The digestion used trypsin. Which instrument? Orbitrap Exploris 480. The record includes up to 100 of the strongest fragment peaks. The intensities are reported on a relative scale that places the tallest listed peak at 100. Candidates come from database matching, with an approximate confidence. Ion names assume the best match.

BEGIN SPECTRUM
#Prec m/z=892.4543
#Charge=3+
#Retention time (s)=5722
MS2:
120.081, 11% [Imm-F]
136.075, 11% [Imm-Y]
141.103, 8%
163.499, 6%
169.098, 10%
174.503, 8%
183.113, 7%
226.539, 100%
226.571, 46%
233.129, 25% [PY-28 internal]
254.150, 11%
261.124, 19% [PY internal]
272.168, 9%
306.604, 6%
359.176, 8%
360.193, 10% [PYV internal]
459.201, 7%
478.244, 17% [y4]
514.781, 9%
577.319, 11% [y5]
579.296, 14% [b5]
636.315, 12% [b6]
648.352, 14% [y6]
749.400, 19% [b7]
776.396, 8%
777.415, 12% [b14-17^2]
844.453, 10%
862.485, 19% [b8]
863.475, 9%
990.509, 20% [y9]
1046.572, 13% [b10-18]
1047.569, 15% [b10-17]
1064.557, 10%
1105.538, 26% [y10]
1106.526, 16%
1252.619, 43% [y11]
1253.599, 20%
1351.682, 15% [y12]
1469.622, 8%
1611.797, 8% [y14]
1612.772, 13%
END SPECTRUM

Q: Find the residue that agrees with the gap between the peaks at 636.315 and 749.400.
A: Delta = 113.085; match: leucine or isoleucine (L/I) (residue mass 113.084).

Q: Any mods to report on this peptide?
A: None.

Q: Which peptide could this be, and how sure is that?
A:
1) EAHQLGLLTTPYVFDVDQAVAMTR: 0.99

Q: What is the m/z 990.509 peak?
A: m/z 990.509 is due to y9, that is, the last 9 residues (VDQAVAMTR), charge 1+.

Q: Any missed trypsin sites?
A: The peptide contains none.

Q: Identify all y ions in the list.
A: y4, y5, y6, y9, y10, y11, y12 and y14.

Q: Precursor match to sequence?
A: The calculated m/z is 892.4548, so the error is -0.5 ppm.